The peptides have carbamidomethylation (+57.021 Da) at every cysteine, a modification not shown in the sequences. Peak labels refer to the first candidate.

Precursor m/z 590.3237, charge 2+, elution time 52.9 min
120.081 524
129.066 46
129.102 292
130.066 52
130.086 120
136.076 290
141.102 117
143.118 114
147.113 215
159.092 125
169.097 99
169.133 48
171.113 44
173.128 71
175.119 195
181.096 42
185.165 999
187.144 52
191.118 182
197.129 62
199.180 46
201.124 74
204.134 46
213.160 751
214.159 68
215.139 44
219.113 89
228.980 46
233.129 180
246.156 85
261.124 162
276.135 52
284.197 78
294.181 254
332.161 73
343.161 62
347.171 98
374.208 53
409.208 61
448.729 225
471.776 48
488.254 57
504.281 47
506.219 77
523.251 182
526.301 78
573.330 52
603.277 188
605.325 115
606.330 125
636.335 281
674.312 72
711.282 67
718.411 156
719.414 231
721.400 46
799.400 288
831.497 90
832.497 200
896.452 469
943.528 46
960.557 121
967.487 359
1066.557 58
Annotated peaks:
m/z 147.113: y1 +K
m/z 294.181: y2 +F
m/z 409.208: y3 +D
m/z 523.251: y4 +N
m/z 636.335: y5 +L
m/z 799.400: y6 +Y
m/z 896.452: y7 +P
m/z 448.729: y7++
m/z 967.487: y8 +A
m/z 1066.557: y9 +V
m/z 213.160: b2 +IV
m/z 284.197: b3 +A
m/z 129.102: y1-H2O
m/z 130.086: y1-NH3
m/z 526.301: b5-H2O
m/z 185.165: a2
m/z 141.102: int(AP-CO)
m/z 143.118: int(VA-CO)
m/z 169.097: int(AP)
m/z 171.113: int(VA)
m/z 233.129: int(PY-CO)
m/z 261.124: int(PY)
m/z 332.161: int(APY)
m/z 343.161: int(LND)
m/z 374.208: int(PYL)
m/z 488.254: int(PYLN)
m/z 603.277: int(PYLND)
m/z 120.081: immonium F
m/z 136.076: immonium Y
Best match: IVAPYLNDFK
Confidence in the match: very high
Mods: none; Calculated mass: 1178.6336 Da; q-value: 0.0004

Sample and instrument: Recorded for this sample: organism: Metallosphaera javensis; material: whole cells; treatment: none (host monoculture). Protease: trypsin. Peptides were fragmented with HCD and the spectra were recorded on Orbitrap Exploris 480.